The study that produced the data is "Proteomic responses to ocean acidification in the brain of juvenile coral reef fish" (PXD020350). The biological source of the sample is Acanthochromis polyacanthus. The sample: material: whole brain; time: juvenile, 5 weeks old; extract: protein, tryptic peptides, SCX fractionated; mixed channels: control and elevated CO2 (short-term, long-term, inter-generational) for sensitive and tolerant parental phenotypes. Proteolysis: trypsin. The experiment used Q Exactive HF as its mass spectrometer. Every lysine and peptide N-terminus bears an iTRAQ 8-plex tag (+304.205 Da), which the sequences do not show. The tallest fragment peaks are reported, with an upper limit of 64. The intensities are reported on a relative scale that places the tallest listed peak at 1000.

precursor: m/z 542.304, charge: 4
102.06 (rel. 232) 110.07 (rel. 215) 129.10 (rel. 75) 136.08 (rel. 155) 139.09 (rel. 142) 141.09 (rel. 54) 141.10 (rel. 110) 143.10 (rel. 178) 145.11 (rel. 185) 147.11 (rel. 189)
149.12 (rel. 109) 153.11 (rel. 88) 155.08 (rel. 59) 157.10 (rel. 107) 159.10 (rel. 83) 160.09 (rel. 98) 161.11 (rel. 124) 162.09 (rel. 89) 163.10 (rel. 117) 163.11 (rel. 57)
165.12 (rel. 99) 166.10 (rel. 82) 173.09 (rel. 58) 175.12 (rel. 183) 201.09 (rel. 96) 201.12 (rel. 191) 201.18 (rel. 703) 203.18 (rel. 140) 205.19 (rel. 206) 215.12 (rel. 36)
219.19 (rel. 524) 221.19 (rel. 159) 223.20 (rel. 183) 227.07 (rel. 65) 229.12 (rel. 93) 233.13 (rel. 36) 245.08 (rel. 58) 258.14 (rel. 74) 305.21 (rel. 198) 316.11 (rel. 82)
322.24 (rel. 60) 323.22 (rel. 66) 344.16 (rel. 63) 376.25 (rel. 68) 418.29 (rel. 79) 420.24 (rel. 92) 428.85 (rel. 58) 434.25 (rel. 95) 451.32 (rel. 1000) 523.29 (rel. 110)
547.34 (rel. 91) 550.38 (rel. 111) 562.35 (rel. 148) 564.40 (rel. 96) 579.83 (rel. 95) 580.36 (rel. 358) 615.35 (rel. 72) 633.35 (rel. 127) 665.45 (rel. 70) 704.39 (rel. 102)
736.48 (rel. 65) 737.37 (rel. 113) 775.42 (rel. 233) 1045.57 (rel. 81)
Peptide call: ARPFPDGLAEDIEK [99%]
Chemical formula: C83[13C]14H156N24[15N]2O29
Theoretical neutral mass: 2165.1942 Da
Measured neutral mass: 2165.187 Da
What each peak is:
Imm-E	102.06
whole tag	305.21
internal AED	316.11
b1	376.25
y1	451.32
b7^2	523.29
y2-18	562.35
b8^2	579.83
y2	580.36
b9^2	615.35
b7	1045.57